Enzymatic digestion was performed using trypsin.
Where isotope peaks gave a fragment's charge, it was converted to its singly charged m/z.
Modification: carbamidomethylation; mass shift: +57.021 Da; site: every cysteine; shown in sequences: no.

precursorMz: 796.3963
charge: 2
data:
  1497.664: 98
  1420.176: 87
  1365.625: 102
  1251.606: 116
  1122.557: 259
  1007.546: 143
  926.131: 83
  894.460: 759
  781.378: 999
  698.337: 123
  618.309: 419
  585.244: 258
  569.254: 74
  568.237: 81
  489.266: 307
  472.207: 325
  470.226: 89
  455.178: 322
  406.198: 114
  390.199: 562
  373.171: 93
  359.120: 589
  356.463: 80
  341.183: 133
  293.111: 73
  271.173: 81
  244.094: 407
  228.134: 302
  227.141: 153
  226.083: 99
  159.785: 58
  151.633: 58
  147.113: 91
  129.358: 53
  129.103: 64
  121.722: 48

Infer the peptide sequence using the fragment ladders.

In neutral form, the 2+ precursor at m/z 796.3963 has a mass of 1590.778 Da.

y ladder as read from the C-terminus, with water plus a proton (19.018) as the base:
y1 147.113: +128.095 = K
y3 390.199: +243.086 = maybe D + Q, or E + N, or G + W; order not shown
y4 489.266: +99.067 = V
y5 618.309: +129.043 = E
y6 781.378: +163.069 = Y
y7 894.460: +113.082 = L/I
y8 1007.546: +113.086 = L/I
y9 1122.557: +115.011 = D
y10 1251.606: +129.049 = E
Last y -> MH+ (whole peptide): 340.18 = a gap that this step does not resolve

Reading from the N-terminal end, the b series starts at a proton (1.007):
b ion 227.141: +226.134 = a gap that this step does not resolve
b ion 341.183: +114.042 = N
b ion 470.226: +129.043 = E
b ion 585.244: +115.018 = D
b ion 698.337: +113.093 = L/I

Putting the steps together: [gap 226.134]NEDLLYEV[gap 243.086]K. This is not a full sequence. I and L are not distinguished.

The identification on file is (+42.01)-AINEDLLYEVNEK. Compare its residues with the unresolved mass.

Gap 226.134 -> (+42.01)-AI (226.132)
Gap 243.086 -> NE (243.086)
Whole peptide: calculated 1590.778 Da, measured 1590.778.

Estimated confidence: 99%
Fragment assignments:
129.103  y1-H2O
147.113  y1
226.083  int(NE-H2O)
227.141  b2
228.134  int(IN)
244.094  int(NE)
341.183  b3
359.120  int(NED)
373.171  y3-NH3
390.199  y3
406.198  int(LYE)
470.226  b4
472.207  int(INED)
489.266  y4
585.244  b5
618.309  y5
698.337  b6
781.378  y6
894.460  y7
1007.546  y8
1122.557  y9
1251.606  y10